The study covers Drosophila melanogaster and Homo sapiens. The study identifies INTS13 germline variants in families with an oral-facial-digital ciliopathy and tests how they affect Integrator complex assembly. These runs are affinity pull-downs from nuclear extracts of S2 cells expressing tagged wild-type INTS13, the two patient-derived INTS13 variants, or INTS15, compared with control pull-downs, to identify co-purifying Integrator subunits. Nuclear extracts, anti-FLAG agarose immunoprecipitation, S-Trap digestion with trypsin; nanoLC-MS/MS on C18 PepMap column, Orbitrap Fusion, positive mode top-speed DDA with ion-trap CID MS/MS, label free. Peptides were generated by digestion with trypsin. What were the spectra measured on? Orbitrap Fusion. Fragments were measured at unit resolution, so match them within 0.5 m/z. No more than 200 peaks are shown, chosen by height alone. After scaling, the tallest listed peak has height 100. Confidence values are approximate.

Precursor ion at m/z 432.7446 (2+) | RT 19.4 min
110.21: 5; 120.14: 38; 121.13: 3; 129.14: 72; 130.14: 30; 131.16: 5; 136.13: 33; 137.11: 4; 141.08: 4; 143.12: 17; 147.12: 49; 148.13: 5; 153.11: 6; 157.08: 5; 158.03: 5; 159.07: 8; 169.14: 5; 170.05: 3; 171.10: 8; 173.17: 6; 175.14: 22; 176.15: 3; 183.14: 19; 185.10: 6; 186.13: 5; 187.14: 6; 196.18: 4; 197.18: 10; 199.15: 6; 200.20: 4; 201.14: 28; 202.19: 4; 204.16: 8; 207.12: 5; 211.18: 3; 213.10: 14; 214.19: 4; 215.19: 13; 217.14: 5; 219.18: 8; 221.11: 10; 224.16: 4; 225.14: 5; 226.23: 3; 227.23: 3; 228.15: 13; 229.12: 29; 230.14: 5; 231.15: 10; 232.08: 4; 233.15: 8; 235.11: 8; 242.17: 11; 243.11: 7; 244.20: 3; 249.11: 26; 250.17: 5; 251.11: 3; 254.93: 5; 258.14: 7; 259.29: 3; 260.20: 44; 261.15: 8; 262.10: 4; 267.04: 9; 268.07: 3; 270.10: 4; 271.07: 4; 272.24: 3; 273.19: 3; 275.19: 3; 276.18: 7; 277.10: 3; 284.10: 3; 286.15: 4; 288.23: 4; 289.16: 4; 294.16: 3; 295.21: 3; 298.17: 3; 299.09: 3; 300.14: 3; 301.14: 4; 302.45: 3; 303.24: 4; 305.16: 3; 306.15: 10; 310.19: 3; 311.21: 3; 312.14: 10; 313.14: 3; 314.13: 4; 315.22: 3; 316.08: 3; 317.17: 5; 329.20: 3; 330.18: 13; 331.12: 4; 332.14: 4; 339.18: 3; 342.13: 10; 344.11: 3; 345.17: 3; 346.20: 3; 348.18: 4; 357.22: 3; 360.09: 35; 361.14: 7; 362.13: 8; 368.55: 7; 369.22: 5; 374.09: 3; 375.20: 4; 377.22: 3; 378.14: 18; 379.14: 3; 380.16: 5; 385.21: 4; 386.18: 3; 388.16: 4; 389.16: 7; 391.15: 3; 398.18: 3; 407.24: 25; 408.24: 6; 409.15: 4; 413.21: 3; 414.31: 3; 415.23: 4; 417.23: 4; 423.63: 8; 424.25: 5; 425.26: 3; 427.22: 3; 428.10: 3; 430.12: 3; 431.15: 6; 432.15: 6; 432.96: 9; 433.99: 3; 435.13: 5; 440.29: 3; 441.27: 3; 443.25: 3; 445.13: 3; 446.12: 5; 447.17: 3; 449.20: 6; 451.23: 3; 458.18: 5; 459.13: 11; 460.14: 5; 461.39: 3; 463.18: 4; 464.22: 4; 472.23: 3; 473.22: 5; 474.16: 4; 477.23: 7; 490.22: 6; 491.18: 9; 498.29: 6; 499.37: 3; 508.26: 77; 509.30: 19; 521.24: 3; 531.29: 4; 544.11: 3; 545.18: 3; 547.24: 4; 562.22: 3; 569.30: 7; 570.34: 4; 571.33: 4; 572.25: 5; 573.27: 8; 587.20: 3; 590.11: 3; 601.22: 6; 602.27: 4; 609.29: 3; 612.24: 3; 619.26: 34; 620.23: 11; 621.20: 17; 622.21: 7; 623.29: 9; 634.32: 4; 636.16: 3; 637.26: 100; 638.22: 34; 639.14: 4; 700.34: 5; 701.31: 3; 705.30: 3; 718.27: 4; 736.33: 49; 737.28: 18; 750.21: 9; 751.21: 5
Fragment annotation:
147.12  y1
260.20  y2
407.24  y3
508.26  y4
637.26  y5
736.33  y6
129.14  b2
228.15  b3
458.18  b5
242.17  y2-H2O
423.63  precursor-H2O++
120.14  immonium F
408.24  y3 isotope
509.30  y4 isotope
638.22  y5 isotope
737.28  y6 isotope
Sequence: GAVETFLK, probability 99%
Elemental formula: C40H65N9O12
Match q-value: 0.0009
Protein match: Integrator complex subunit 6 (IntS6, Q9W485)
Protein positions: 33-40
Species: Drosophila melanogaster
Observed mass: 863.475 Da
Residues whose order the peaks leave open: G1-A2